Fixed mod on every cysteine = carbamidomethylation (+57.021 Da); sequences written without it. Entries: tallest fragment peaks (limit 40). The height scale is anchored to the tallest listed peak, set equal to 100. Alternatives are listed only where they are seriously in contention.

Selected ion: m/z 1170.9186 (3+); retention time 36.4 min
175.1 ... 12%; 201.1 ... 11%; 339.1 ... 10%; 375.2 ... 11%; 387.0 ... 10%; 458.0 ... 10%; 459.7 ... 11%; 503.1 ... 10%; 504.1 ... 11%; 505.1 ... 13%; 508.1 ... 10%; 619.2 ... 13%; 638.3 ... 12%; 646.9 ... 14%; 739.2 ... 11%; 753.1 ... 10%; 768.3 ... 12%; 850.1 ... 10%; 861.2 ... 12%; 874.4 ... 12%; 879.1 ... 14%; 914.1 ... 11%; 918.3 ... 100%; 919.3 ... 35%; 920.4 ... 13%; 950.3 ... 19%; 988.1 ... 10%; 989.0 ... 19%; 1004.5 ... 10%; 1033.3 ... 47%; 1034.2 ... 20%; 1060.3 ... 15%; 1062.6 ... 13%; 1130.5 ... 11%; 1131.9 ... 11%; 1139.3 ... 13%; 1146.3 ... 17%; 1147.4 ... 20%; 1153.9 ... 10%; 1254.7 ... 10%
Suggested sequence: WSNIHIQALETAGNLAQQFELLDPTTDELSR, good
Modified residues: none | Molecular formula: C154H240N42O52 | Mass error: -2.5 ppm | Intensity explained: 53% | Bond coverage: 9 of 30
Assigned peaks: y1 = 175.1; y3 = 375.2; y4 = 504.1; y5 = 619.2; y8 = 918.3; y8^2 = 459.7; y9 = 1033.3; y10 = 1146.3; b5 = 638.3; b8 = 950.3; b7-18 = 861.2; b14^2 or y13^2 = 768.3; y17^2 or b18^2 = 988.1; y8 M+1 = 919.3; y9 M+1 = 1034.2

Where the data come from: The study covers Drosophila melanogaster and Homo sapiens. Experimental condition: strain: S2. Protease used: trypsin. The spectra were recorded on Orbitrap Fusion. Fragment masses are of low resolution, good to about 0.5 m/z.